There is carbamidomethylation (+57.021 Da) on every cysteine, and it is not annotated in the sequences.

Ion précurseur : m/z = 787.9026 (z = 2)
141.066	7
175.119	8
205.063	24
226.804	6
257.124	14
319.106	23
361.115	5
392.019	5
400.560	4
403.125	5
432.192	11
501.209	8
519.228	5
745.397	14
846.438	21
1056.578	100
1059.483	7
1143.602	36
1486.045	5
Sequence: M(+15.99)GNLSPLTGTNGQIR (prob. 99%)
Modified residues: oxidation on M1 | Formula: C64H111N21O23S | Matched intensity: 83% | Protein match: Peroxidase (OLEA9_A024386, A0A8S0U4X4) | Organism: Olea europaea
Assignments: y1 (175.119) | y7 (745.397) | y8 (846.438) | y10 (1056.578) | y11 (1143.602) | b2 (205.063) | b3 (319.106) | b4 (432.192) | b5 (519.228) | b2-CH4SO (141.066) | b5-H2O (501.209)

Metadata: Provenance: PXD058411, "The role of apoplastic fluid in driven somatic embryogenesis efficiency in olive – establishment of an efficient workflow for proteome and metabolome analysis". The specimen is from Olea europaea subsp. europaea. The study develops a workflow to analyse proteins and metabolites secreted by olive embryogenic cultures into their liquid conditioned medium, to explore factors affecting somatic embryogenesis competence. Secreted proteins were concentrated by lyophilization, precipitated, and identified by LC-MS/MS, while metabolites were profiled by NMR against fresh control medium. The sample: strain: cultivar Galega vulgar, embryogenic line; material: conditioned culture medium (secretome). The peptides come from proteins digested with trypsin. The experiment used Orbitrap Exploris 240 as its mass spectrometer.